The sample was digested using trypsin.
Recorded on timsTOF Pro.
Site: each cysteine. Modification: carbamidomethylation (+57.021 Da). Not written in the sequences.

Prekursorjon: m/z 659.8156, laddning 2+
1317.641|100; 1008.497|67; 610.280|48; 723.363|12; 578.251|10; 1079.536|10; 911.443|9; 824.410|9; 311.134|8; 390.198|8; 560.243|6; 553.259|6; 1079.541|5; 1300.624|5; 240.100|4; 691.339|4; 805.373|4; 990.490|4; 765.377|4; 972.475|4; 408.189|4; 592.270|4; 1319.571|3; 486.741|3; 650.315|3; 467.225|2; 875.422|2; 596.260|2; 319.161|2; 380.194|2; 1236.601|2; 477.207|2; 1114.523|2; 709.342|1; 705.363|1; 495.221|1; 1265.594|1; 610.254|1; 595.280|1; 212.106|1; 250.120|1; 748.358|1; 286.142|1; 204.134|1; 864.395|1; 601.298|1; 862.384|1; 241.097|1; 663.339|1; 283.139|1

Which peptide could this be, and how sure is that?
[-17.0265]-QQAPSTIGYADGK - high

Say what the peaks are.
y2+ = 204.134; a2+ = 212.106; b2+ = 240.100; a3+ = 283.139; b3+ = 311.134; y3+ = 319.161; a4+ = 380.194; y4+ = 390.198; b4+ = 408.189; a5+ = 467.225; b5-H2O+ = 477.207; b5+ = 495.221; y5+ = 553.259; b6-H2O+ = 578.251; y6-H2O+ = 592.270; b6+ = 596.260; y6+ = 610.280; b7-H2O+ = 691.339; y7-H2O+ = 705.363; b7+ = 709.342; y7+ = 723.363; b8-H2O+ = 748.358; y8+ = 824.410; y9+ = 911.443; y10-H2O+ = 990.490; y10+ = 1008.497; y11+ = 1079.536

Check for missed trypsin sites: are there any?
None present.

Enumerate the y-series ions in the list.
y2, y3, y4, y5, y6, y7, y8, y9, y10 and y11.

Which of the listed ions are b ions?
b2, b3, b4, b5, b6 and b7.

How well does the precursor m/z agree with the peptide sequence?
Theoretical m/z = 659.8173, thus error = -2.6 ppm.